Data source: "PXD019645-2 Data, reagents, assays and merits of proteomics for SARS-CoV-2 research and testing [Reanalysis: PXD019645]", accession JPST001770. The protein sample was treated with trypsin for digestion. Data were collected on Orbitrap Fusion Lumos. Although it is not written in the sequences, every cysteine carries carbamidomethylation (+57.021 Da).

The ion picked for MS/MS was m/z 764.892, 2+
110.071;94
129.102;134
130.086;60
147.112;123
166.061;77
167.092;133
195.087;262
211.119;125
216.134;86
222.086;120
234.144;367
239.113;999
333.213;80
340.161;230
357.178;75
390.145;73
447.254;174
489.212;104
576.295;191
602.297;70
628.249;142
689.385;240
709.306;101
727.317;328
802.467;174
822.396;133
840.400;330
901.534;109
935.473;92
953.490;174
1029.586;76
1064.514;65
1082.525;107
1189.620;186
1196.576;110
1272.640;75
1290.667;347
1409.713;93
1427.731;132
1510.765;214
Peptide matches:
- THTCQVIIENVSK	99%
PTMs: only the fixed ones; Formula: C64H109N19O22S; Theoretical neutral mass: 1527.7715 Da; Explained intensity: 86%; Cleavages seen: 12 of 12; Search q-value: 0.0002; Measured neutral mass: 1527.769 Da
Assignments:
y1	147.112
y2	234.144
y3	333.213
y4	447.254
y5	576.295
y6	689.385
y7	802.467
y8	901.534
y9	1029.586
y10	1189.620
y11	1290.667
y12	1427.731
b2	239.113
b3	340.161
b5	628.249
b6	727.317
b7	840.400
b8	953.490
b9	1082.525
b10	1196.576
y1-H2O	129.102
y1-NH3	130.086
y2-H2O	216.134
y12-H2O	1409.713
b6-H2O	709.306
b7-H2O	822.396
b8-H2O	935.473
b9-H2O	1064.514
a2	211.119
IEN internal	357.178
TCQ internal	390.145
TCQV internal	489.212
imm. H	110.071